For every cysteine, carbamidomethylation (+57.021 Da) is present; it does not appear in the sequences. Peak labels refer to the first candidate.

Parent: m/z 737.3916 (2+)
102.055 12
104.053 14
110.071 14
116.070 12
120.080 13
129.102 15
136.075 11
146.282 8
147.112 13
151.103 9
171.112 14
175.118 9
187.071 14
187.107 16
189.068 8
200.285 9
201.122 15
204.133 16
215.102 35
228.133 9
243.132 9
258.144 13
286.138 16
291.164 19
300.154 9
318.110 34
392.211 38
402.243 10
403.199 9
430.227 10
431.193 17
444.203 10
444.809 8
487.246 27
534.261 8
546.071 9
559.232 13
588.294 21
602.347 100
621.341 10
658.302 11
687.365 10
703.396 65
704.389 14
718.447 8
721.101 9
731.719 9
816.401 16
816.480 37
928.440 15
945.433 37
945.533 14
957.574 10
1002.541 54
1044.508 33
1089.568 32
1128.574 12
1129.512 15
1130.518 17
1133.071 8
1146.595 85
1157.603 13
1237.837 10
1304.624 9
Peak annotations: y1 +K (147.112) | y2 +G (204.133) | y3 +S (291.164) | y4 +T (392.211) | y6 +PI (602.347) | y7 +T (703.396) | y8 +I (816.480) | y10 +GE (1002.541) | y11 +S (1089.568) | y12 +G (1146.595) | b2 +VD (215.102) | b7 (658.302) | y1-H2O (129.102) | y12-H2O (1128.574) | y13-H2O++ (621.341) | a2 (187.107) | IG internal (171.112) | GE internal (187.071) | EI internal (243.132) | IGS internal (258.144) | DIG internal (286.138) | GEI internal (300.154) | Imm-E (102.055)
Peptide matches:
1) VDIGSGEITPITSGK 99%
PTMs: none
Elemental formula: C63H108N16O24
Error: -2.4 ppm
Bonds covered: 11 of 14
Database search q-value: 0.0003
Protein: Prolyl endopeptidase FAP-like isoform X1 (LOC116288625, A0A6P8HFE3)

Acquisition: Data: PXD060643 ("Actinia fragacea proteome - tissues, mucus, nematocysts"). Material from Actinia fragacea was analysed. The sample: extract: SDT buffer protein extract, trypsin digest. The digestion used trypsin. Instrument used: Q Exactive HF.